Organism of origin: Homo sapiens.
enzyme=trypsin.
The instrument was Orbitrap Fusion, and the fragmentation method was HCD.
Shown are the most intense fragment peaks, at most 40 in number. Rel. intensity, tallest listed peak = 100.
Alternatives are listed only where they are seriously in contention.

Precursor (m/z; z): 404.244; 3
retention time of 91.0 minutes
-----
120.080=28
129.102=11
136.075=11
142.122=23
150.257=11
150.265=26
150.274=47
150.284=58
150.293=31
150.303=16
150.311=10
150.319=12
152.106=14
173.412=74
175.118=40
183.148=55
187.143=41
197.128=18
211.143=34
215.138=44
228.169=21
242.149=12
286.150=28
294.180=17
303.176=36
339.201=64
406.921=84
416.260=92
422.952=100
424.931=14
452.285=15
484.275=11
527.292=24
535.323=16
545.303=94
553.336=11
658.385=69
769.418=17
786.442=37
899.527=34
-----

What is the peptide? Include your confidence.
LTPLQLEIQR
Estimated probability: 0.99

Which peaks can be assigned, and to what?
y1 at 175.118 | int PL-CO at 183.148 | a2 at 187.143 | b2-H2O at 197.128 | int PL at 211.143 | b2 at 215.138 | int LQ at 242.149 | y2-NH3 at 286.150 | b3-H2O at 294.180 | y2 at 303.176 | int PLQ at 339.201 | y3 at 416.260 | int PLQL at 452.285 | int LQLE at 484.275 | y4-H2O at 527.292 | b5-H2O at 535.323 | y4 at 545.303 | b5 at 553.336 | y5 at 658.385 | y6-NH3 at 769.418 | y6 at 786.442 | y7 at 899.527

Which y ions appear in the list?
y1, y2, y3, y4, y5, y6 and y7.

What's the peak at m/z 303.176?
Identity of m/z 303.176: y2 - the last 2 residues (QR), charge 1+.

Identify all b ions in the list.
b2 and b5.

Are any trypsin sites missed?
Zero.